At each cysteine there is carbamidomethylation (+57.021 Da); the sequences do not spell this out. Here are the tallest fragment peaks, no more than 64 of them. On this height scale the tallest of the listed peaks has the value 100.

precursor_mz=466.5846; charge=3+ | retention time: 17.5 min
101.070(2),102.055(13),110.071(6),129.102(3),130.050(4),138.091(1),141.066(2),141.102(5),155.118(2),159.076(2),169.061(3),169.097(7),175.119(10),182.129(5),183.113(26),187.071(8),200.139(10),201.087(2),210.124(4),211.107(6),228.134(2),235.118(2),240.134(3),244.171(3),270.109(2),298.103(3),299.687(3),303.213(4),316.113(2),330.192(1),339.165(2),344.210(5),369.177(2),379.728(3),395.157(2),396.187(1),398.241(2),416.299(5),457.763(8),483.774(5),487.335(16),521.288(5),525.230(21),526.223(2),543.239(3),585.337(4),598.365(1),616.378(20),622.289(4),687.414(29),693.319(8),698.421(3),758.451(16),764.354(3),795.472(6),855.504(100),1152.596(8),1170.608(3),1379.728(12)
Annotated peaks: y1 +R = 175.119, y2 +K = 303.213, y3 +L = 416.299, y4 +A = 487.335, y4^2+ = 244.171, y5 +E = 616.378, y6 +A = 687.414, y6^2+ = 344.210, y7 +A = 758.451, y7^2+ = 379.728, y8 +P = 855.504, y10^2+ +GE = 521.288, y11 +E = 1170.608, b2 +QV = 228.134, b5 +EGE = 543.239, y5-H2O = 598.365, y5-H2O^2+ = 299.687, y9-H2O^2+ = 483.774, y11-H2O = 1152.596, b2-H2O = 210.124, b2-NH3 = 211.107, b3-H2O = 339.165, b4-H2O = 396.187, b5-H2O = 525.230, b6-H2O = 622.289, b7-H2O = 693.319, b8-H2O = 764.354, a1 = 101.070, a2 = 200.139, int(PA-CO) = 141.102, int(EG-CO) = 159.076, int(EG-H2O) = 169.061, int(PA) = 169.097, int(EG) = 187.071, int(AE) = 201.087, int(PAA) = 240.134, int(EGE-H2O) = 298.103, int(EGE) = 316.113, int(EPAA) = 369.177, Imm-E = 102.055
Peptide: QVEGEPAAEALKR
Est. probability: 0.99
Species: Sordaria macrospora; Neutral mass: 1396.732 Da; Residues the ladder does not order: Q1-V2, G4-E5

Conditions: The sample comes from Sordaria macrospora. Conditions of this sample: strain: R19027 (wild type); genotype: wild type; genome: PRJNA391581; material: mycelium; time: 7 days; medium: BMM liquid medium; method: trypsin digestion, pH 8. Digestion enzyme: trypsin.